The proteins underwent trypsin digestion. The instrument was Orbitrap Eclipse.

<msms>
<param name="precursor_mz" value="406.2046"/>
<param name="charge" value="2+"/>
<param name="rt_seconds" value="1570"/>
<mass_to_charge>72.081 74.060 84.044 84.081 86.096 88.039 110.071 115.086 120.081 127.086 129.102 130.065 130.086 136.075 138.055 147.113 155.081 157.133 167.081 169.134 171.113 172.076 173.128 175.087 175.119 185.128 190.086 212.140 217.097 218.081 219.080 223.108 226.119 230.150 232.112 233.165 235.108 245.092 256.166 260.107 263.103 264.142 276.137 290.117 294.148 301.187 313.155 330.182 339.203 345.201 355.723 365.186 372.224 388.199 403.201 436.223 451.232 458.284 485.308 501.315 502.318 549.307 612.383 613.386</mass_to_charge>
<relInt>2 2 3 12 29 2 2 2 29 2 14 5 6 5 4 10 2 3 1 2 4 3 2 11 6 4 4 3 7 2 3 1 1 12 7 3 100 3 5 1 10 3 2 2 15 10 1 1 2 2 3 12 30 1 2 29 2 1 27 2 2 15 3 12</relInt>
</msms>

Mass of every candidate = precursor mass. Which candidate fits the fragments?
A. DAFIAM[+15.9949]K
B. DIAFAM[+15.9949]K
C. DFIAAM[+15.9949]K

Answer: C
Ion types: b and y; matched: 3 for A, 3 for B and 6 for C.

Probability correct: 99%
Annotation: 84.08 is imm. K-NH3, 86.10 is imm. L/I, 88.04 is a1, 120.08 is imm. F, 129.10 is y1-H2O, 130.09 is y1-NH3, 147.11 is y1, 157.13 is internal IA-CO, 185.13 is internal IA, 219.08 is internal AM[+15.9949], 230.15 is y2-CH4SO, 235.11 is a2, 245.09 is b2-H2O, 256.17 is internal IAA, 263.10 is b2, 276.14 is y2-H2O, 290.12 is internal AAM[+15.9949], 294.15 is y2, 301.19 is y3-CH4SO, 365.19 is y3, 372.22 is y4-CH4SO, 403.20 is internal IAAM[+15.9949], 436.22 is y4, 485.31 is y5-CH4SO, 549.31 is y5